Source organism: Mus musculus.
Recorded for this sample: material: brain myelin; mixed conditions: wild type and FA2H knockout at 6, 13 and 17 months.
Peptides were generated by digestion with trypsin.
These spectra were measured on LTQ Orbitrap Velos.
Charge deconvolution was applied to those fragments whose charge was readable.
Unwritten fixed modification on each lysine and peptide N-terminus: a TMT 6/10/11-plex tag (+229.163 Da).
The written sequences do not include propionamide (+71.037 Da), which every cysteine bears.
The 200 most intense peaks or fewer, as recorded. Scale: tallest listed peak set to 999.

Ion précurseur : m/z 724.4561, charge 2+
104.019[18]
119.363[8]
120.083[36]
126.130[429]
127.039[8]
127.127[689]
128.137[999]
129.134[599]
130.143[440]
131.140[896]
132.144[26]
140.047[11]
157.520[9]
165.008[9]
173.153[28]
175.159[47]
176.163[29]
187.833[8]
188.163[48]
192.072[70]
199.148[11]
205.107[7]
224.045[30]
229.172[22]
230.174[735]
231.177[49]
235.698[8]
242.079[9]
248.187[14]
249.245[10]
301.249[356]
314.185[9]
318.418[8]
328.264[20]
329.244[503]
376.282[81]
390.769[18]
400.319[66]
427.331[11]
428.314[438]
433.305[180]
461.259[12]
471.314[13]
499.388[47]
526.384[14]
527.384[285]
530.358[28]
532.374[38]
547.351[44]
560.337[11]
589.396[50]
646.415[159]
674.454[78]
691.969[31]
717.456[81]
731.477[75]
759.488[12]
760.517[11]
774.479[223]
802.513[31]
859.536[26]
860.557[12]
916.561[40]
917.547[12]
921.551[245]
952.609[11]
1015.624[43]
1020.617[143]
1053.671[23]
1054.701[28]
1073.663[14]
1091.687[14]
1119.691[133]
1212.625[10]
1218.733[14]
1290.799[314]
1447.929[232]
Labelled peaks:
* 120.08 = imm. F
* 126.13 = tag reporter
* 127.13 = tag reporter
* 128.14 = tag reporter
* 129.13 = tag reporter
* 130.14 = tag reporter
* 131.14 = tag reporter
* 132.14 = tag reporter isotope
* 199.15 = int. VV
* 230.17 = cleaved tag
* 231.18 = cleaved tag isotope
* 301.25 = a1
* 329.24 = b1
* 376.28 = y1
* 400.32 = a2
* 428.31 = b2
* 433.31 = y2
* 499.39 = a3
* 527.38 = b3
* 532.37 = y3
* 589.40 = y4
* 646.42 = y5
* 674.45 = b4
* 717.46 = y6
* 731.48 = b5
* 774.48 = y7
* 802.51 = b6
* 859.54 = b7
* 916.56 = b8
* 921.55 = y8
* 1015.62 = b9
* 1020.62 = y9
* 1119.69 = y10
* 1447.93 = precursor
Suggested sequence: VVVFGAGGVGK [firm, 99%]
Monoisotopic mass: 1446.8964 Da; Precursor mass error: +0.8 ppm; Explained intensity: 89%; Bond coverage: 10 of 10; Source protein: GTP-binding protein Di-Ras1 (Diras1, Q91Z61); Measured neutral mass: 1446.898 Da; Order not shown by the fragments: none